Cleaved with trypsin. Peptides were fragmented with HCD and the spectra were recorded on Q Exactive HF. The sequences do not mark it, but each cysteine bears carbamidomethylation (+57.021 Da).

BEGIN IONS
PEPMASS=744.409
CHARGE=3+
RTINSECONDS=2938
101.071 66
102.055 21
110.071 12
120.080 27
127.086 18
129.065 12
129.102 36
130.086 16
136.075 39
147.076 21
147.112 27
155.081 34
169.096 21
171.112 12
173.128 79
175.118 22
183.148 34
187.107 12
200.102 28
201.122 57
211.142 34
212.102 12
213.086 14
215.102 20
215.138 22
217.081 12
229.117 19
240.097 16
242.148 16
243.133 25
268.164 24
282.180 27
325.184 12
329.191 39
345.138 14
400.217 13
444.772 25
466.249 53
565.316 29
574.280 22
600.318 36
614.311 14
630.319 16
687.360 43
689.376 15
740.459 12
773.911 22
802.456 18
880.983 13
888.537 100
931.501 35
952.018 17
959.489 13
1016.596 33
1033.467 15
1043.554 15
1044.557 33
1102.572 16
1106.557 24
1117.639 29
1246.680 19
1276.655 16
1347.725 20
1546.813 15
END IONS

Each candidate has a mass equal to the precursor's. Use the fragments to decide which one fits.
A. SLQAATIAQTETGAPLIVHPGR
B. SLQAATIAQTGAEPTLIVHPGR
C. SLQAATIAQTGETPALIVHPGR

Option A: SLQAATIAQTETGAPLIVHPGR.

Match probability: 0.99
Marked peaks: 101.071 -> immonium Q, 102.055 -> immonium E, 110.071 -> immonium H, 173.128 -> a2, 175.118 -> y1, 201.122 -> b2, 282.180 -> int. APL, 329.191 -> y3, 400.217 -> b4, 444.772 -> y8^2, 466.249 -> y4, 565.316 -> y5, 773.911 -> y15^2, 880.983 -> y17^2, 888.537 -> y8, 952.018 -> b19^2, 1016.596 -> y10, 1117.639 -> y11, 1246.680 -> y12, 1347.725 -> y13, 1546.813 -> y15